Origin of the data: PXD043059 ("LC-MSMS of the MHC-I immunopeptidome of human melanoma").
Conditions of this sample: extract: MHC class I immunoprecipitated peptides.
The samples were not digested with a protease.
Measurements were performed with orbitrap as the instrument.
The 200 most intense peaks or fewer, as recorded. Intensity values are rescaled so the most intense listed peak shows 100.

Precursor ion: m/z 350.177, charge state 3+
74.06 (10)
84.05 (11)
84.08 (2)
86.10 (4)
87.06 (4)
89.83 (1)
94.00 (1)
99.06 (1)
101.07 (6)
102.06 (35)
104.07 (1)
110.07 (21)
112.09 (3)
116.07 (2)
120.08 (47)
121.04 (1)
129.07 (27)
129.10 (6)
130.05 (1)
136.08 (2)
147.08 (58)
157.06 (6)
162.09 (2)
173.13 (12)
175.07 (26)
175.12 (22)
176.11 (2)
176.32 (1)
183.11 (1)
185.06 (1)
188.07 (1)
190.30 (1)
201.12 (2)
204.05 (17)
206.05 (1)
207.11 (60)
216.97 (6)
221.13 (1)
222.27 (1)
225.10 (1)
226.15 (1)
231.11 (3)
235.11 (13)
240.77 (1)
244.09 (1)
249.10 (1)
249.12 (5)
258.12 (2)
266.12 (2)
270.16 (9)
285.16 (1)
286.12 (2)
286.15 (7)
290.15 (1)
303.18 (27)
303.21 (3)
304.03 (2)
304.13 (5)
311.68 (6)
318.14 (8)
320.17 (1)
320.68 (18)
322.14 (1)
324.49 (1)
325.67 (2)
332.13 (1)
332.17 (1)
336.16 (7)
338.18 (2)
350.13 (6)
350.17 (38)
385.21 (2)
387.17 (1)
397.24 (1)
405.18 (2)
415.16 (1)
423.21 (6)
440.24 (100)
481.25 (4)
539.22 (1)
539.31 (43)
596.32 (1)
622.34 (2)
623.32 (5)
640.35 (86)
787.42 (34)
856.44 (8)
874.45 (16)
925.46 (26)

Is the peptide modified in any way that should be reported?
Negative.

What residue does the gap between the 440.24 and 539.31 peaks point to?
The spacing of 99.07 matches valine (V), whose residue mass is 99.07.

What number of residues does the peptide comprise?
The peptide has 9 residues.

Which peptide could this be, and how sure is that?
SSSFTVHQR, near certain, 99%

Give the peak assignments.
74.06 -> Imm-T | 84.05 -> Imm-Q-NH3 | 101.07 -> Imm-Q | 110.07 -> Imm-H | 112.09 -> Imm-R-NH3 | 120.08 -> Imm-F | 147.08 -> a2 | 157.06 -> b2-H2O | 173.13 -> int. TV-CO | 175.07 -> b2 | 175.12 -> y1 | 183.11 -> int. TV-H2O | 201.12 -> int. TV | 207.11 -> int. SF-CO | 231.11 -> int. FT-H2O | 235.11 -> int. SF | 244.09 -> b3-H2O | 249.12 -> int. FT | 266.12 -> int. HQ | 270.16 -> y4++ | 286.15 -> y2-NH3 | 303.18 -> y2 | 304.13 -> int. SSF-H2O | 311.68 -> y5-H2O++ | 318.14 -> int. SFT-H2O | 320.68 -> y5++ | 322.14 -> int. SSF | 336.16 -> int. SFT | 338.18 -> int. TVH | 385.21 -> y6-H2O++ | 423.21 -> y3-NH3 | 440.24 -> y3 | 481.25 -> y8++ | 539.31 -> y4 | 622.34 -> y5-H2O | 623.32 -> y5-NH3 | 640.35 -> y5 | 787.42 -> y6 | 856.44 -> y7-H2O | 874.45 -> y7

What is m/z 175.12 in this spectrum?
m/z 175.12 is labelled y1, which refers to the last residue (R), charge 1+.

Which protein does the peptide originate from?
Zinc finger protein 620 (ZNF620, Q6ZNG0), residues 320 to 328.

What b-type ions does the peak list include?
b2.

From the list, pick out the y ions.
y1, y2, y3, y4, y5, y6, y7 and y8.